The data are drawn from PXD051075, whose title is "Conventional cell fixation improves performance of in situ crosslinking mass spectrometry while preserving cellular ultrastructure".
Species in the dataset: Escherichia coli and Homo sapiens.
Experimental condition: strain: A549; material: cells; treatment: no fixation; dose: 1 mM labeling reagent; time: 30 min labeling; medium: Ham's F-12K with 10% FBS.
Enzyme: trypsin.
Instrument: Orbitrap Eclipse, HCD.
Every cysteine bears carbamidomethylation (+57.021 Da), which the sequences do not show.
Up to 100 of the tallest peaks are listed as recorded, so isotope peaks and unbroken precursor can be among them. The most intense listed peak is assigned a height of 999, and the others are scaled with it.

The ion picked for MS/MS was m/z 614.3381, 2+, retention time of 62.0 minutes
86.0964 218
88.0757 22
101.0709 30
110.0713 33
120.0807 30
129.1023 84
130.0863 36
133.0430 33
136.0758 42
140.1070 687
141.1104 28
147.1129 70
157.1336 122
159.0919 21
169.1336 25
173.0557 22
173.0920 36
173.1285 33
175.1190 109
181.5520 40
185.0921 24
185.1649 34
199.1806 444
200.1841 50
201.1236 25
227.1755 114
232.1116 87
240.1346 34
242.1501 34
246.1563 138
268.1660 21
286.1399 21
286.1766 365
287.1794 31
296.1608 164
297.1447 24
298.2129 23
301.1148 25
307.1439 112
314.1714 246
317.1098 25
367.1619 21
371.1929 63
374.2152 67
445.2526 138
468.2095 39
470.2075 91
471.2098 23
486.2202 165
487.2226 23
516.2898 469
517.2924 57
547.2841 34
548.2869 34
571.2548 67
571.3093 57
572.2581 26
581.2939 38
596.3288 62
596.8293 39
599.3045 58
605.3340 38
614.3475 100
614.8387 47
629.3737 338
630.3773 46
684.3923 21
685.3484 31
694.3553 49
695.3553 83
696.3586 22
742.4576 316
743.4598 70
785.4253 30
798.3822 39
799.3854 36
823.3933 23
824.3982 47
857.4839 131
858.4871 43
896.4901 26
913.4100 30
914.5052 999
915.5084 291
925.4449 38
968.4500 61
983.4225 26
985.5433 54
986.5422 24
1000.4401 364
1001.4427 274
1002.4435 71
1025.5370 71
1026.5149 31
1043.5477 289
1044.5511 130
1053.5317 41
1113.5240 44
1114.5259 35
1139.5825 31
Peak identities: y(1) +R = 175.1190, y(2) +A = 246.1563, y(3) +Q = 374.2152, y(4) +A = 445.2526, y(5) +A = 516.2898, y(6) +I = 629.3737, y(7) +L = 742.4576, y(8) +D = 857.4839, y(9) +G = 914.5052, y(10) +E = 1043.5477, b(2) +K[Propionyl]E = 314.1714, b(3) +G = 371.1929, b(4) +D = 486.2202, b(5) +L = 599.3045, y(9)-H2O = 896.4901, y(10)-H2O = 1025.5370, y(10)-NH3 = 1026.5149, b(2)-H2O = 296.1608, b(2)-NH3 = 297.1447, b(4)-H2O = 468.2095, b(5)-H2O = 581.2939, b(6)-NH3 = 695.3553, a(1) = 157.1336, a(2) = 286.1766, a(5) = 571.3093, precursor-H2O²⁺ = 605.3340, int(GD) = 173.0557, int(LI-CO) = 199.1806, int(LI) = 227.1755, int(GDL) = 286.1399, int(LIA) = 298.2129, imm L/I = 86.0964, imm Q = 101.0709, int(LI-CO) 13C = 200.1841, a(2) 13C = 287.1794, b(4) 13C = 487.2226, y(5) 13C = 517.2924, y(6) 13C = 630.3773, b(6)-NH3 13C = 696.3586, y(7) 13C = 743.4598, y(8) 13C = 858.4871, y(9) 13C = 915.5084, y(10) 13C = 1044.5511
Best candidate: K[Propionyl]EGDLIAAQAR - 90%
Modified residues: propionylation on K1 | Monoisotopic mass: 1226.6619 Da | Precursor mass error: -0.2 ppm | Explained intensity: 64% | Bonds covered: 10 of 10 | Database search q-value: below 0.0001 | Taxon: Homo sapiens